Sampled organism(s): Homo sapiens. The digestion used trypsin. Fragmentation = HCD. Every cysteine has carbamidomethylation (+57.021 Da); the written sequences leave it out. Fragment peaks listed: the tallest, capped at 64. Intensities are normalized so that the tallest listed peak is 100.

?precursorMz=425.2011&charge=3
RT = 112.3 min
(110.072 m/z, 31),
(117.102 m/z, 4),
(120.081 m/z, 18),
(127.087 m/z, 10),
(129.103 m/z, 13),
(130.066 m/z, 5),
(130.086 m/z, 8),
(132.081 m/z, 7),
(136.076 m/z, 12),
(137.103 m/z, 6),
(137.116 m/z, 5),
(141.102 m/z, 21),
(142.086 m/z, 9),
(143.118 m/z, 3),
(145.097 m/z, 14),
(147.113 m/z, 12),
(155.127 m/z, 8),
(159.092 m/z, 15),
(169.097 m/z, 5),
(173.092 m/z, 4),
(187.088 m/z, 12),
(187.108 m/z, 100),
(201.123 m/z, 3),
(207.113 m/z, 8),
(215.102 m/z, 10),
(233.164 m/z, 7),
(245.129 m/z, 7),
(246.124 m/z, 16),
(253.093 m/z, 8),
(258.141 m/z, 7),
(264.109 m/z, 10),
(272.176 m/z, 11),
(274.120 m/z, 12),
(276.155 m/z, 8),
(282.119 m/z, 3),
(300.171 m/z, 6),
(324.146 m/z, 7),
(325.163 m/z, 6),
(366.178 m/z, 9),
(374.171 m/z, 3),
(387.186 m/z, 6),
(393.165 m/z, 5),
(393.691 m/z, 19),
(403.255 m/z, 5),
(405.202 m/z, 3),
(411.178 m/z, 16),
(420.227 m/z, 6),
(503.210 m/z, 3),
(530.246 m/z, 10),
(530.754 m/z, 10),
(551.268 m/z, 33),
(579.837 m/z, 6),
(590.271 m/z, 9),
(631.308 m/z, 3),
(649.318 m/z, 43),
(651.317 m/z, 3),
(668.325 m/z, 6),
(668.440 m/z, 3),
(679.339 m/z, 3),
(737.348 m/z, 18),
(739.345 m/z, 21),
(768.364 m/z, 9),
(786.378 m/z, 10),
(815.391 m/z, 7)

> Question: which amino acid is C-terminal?
Lysine [K].

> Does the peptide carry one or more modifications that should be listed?
No.

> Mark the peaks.
147.11: y1 +K | 276.16: y2 +E | 649.32: y5 +PFE | 325.16: y5^2+ | 786.38: y6 +H | 393.69: y6^2+ | 530.25: y8^2+ +SW | 215.10: b2 +DV | 129.10: y1-H2O | 130.09: y1-NH3 | 130.07: y2-NH3^2+ | 387.19: y3-H2O | 631.31: y5-H2O | 768.36: y6-H2O | 187.11: a2 | 245.13: int(PF) | 246.12: int(SW-CO) | 274.12: int(SW) | 324.15: int(WH) | 374.17: int(PFE) | 393.17: int(SWH-H2O) | 411.18: int(SWH) | 503.21: int(PFEE) | 110.07: immonium H | 120.08: immonium F | 159.09: immonium W

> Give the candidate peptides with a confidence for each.
- DVSWHPFEEK [0.99]

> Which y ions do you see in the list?
y1, y2, y5, y6 and y8.

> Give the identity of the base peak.
At m/z 187.108 the ion is a2, which denotes the first 2 residues (DV), charge 1+, minus CO.